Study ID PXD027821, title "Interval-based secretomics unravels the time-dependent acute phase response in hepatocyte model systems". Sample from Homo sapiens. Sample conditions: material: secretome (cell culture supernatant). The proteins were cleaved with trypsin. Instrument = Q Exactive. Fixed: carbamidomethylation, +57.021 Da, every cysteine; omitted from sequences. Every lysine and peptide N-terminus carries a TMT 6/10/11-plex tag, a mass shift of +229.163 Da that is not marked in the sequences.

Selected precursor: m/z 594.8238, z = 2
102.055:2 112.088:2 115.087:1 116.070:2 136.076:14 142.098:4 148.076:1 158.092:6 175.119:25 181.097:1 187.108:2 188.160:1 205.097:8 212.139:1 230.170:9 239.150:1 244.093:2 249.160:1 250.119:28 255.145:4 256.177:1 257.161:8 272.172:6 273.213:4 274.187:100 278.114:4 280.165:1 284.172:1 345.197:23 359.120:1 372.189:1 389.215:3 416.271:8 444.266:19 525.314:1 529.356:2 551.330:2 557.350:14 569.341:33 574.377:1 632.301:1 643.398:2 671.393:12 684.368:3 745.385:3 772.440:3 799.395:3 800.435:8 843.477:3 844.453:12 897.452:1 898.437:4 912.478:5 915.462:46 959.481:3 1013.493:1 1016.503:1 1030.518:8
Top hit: DVLNEDVR, high
Molecular formula: C47[13C]4H86N13[15N]O18
Calculated mass: 1187.6349 Da
Share of listed intensity explained: 68%
Protein match: Rho-associated protein kinase 2 (ROCK2, O75116)
Organism: Homo sapiens
Precursor neutral mass: 1187.633 Da
Ions assigned:
- 102.055: Imm-E
- 112.088: Imm-R-NH3
- 158.092: y1-NH3
- 175.119: y1
- 230.170: tag ion
- 244.093: int(NE)
- 256.177: y2-H2O
- 257.161: y2-NH3
- 274.187: y2
- 345.197: b1
- 359.120: int(NED)
- 372.189: y3-NH3
- 389.215: y3
- 416.271: a2
- 444.266: b2
- 529.356: a3
- 557.350: b3
- 632.301: y5
- 643.398: a4
- 671.393: b4
- 745.385: y6
- 772.440: a5
- 800.435: b5
- 844.453: y7
- 897.452: b6-H2O
- 898.437: b6-NH3
- 915.462: b6